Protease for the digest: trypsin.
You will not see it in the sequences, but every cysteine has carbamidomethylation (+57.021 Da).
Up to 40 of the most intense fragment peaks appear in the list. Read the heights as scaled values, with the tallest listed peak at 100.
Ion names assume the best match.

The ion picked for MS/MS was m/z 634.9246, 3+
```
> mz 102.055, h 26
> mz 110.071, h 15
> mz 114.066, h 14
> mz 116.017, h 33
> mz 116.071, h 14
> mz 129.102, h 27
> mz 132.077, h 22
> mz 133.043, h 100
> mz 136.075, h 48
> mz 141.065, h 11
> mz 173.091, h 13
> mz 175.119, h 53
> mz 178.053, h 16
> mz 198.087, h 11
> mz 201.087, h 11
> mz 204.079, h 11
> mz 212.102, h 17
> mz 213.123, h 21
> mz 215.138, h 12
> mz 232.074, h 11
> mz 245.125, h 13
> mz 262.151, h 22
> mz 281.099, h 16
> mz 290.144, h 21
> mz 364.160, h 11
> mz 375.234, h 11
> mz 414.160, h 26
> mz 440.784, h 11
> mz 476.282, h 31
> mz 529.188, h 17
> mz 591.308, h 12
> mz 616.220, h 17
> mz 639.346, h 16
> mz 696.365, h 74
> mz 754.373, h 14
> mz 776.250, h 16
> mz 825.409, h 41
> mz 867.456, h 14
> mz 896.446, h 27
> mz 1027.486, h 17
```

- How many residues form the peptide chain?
  Length: 17 residues.

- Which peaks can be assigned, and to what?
  y1 +R 175.119
y2 +S 262.151
y3 +L 375.234
y4 +T 476.282
y5 +Y 639.346
y6 +G 696.365
y7 +E 825.409
y8 +A 896.446
b4 414.160
b5 +D 529.188
b6 +S 616.220
b7 +C 776.250
y2-NH3 245.125
internal AE-CO 173.091
internal AE 201.087
internal CA-CO 204.079
internal PN 212.102
internal TL 215.138
internal CA 232.074
immonium E 102.055
immonium C(cam) 133.043
immonium Y 136.075

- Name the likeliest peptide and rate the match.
  1. DPNSDSCACAEGYTLSR, almost certain, 99%

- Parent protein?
  Pro-epidermal growth factor (Egf, A0A1W2Q6M4), residues 334 to 350.

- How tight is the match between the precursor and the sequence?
  m/z calculated: 634.9246. Resulting error: 0.0 ppm.

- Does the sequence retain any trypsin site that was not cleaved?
  None were missed.

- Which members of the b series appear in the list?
  b4, b5, b6 and b7.